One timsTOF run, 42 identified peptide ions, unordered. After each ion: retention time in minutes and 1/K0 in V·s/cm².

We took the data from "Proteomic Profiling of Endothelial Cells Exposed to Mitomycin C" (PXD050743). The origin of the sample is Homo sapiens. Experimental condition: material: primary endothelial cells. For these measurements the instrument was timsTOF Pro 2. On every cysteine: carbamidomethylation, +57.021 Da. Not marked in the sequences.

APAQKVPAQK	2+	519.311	5.6	0.853
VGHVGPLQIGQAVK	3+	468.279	25.3	0.750
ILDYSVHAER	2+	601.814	15.9	0.926
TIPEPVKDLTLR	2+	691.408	33.3	0.999
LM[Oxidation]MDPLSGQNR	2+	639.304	23.5	0.919
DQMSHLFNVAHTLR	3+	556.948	34.7	0.855
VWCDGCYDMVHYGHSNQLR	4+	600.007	25.5	0.895
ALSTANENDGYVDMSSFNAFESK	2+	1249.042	44.6	1.285
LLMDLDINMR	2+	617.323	50.5	0.916
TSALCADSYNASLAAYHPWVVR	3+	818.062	44.5	1.052
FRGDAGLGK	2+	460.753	8.5	0.829
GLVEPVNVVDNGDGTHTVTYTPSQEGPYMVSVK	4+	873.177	45.0	1.061
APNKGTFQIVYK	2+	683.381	20.7	0.982
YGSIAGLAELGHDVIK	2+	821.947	46.8	1.161
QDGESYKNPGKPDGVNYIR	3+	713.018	14.6	0.879
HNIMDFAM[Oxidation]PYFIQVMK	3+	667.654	58.7	0.921
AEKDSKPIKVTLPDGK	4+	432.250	14.9	0.786
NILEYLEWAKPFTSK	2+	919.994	59.3	1.140
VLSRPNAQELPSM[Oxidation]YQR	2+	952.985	18.0	1.121
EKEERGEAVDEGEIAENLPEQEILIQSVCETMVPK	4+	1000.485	56.1	1.073
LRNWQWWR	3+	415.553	34.5	0.725
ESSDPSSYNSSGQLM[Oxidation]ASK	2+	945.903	11.0	1.067
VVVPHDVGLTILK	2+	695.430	40.1	1.022
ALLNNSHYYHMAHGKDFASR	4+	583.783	16.2	0.892
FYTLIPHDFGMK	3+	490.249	45.9	0.824
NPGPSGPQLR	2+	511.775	11.3	0.837
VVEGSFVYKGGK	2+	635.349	14.8	0.970
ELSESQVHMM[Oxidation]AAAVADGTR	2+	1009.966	21.7	1.153
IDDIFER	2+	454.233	25.2	0.784
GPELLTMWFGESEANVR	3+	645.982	60.0	0.876
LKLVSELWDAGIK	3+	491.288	47.8	0.767
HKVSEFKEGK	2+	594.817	5.7	0.898
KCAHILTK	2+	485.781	6.2	0.832
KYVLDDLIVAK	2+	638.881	38.3	0.950
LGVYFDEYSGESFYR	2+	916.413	46.4	1.116
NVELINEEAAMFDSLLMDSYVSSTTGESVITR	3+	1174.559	63.4	1.132
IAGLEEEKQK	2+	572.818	9.3	0.893
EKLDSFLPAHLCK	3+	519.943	31.2	0.824
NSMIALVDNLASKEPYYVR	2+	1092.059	54.2	1.346
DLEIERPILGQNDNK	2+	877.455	30.8	1.085
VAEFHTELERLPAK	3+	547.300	23.0	0.830
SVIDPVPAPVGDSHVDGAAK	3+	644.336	27.8	0.893